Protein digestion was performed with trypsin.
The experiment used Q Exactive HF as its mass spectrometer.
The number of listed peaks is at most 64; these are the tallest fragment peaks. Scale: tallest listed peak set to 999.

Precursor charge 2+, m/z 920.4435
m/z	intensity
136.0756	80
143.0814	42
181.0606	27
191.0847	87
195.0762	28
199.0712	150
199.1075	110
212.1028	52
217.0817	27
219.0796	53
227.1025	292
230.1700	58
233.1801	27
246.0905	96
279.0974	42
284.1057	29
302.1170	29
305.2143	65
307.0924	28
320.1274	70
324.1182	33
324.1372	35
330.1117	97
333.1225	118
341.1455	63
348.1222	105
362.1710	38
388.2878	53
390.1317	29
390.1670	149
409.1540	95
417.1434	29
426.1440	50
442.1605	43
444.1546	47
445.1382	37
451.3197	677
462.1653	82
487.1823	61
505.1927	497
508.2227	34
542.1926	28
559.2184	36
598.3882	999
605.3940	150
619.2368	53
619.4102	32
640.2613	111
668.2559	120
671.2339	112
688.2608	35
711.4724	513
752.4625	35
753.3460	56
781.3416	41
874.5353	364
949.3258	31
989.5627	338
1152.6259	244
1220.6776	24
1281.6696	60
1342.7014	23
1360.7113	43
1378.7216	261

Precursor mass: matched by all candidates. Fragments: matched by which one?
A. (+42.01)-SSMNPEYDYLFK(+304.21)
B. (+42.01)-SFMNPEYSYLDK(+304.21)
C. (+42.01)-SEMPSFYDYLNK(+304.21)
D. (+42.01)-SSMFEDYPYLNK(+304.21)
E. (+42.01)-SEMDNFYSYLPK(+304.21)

A
b and y ions matched to peaks: 13 for A, 1 for B, 3 for C, 3 for D and 2 for E.

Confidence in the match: 99%
Peak annotations: 136.08: immonium Y, 191.08: internal-SM-CO, 199.07: b2-H2O, 199.11: internal-PE-CO, 212.10: internal-NP, 217.08: b2, 219.08: internal-SM, 227.10: internal-PE, 246.09: internal-MN, 279.10: internal-YD, 305.21: cleaved tag, 320.13: a3, 330.11: b3-H2O, 333.12: internal-SMN, 341.15: internal-NPE, 348.12: b3, 390.17: internal-PEY, 442.16: internal-YDY, 444.15: b4-H2O, 445.14: b4-NH3, 451.32: y1, 462.17: b4, 505.19: internal-PEYD, 542.19: b5-NH3, 559.22: b5, 598.39: y2, 668.26: internal-PEYDY, 671.23: b6-NH3, 688.26: b6, 711.47: y3, 781.34: internal-PEYDYL, 874.54: y4, 949.33: b8-NH3, 989.56: y5, 1152.63: y6, 1281.67: y7, 1360.71: y8-H2O, 1378.72: y8